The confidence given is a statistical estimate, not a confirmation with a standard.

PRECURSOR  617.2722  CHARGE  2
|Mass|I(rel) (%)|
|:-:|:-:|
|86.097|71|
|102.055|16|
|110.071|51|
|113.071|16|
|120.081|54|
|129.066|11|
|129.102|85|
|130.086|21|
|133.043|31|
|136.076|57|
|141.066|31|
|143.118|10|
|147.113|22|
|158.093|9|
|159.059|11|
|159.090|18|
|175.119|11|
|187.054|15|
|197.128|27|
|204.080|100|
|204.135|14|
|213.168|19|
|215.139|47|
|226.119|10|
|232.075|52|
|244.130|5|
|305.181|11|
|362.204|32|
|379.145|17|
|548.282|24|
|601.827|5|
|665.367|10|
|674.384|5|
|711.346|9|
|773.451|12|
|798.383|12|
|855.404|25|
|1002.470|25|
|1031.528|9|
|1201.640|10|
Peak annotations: [(147.113, "y1"), (204.135, "y2"), (305.181, "y3"), (362.204, "y4"), (548.282, "y5"), (711.346, "y6"), (798.383, "y7"), (855.404, "y8"), (1002.470, "y9"), (232.075, "b2"), (379.145, "b3"), (129.102, "y1-H2O"), (130.086, "y1-NH3"), (133.043, "a1"), (204.080, "a2"), (120.081, "imm F"), (136.076, "imm Y"), (159.090, "imm W")]
Match: C[+57.0215]AFGSYWGTGK, 99%
Mods: carbamidomethylation on C1
Mass error: +1.1 ppm
Matched intensity: 60%
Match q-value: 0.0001
Neutral mass: 1232.530 Da
Residues the ladder does not order: C1-A2

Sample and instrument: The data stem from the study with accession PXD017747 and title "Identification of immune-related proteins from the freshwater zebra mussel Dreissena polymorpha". The sample under study is from Dreissena polymorpha. Digestion enzyme: trypsin. Mass spectrometer: Q Exactive HF.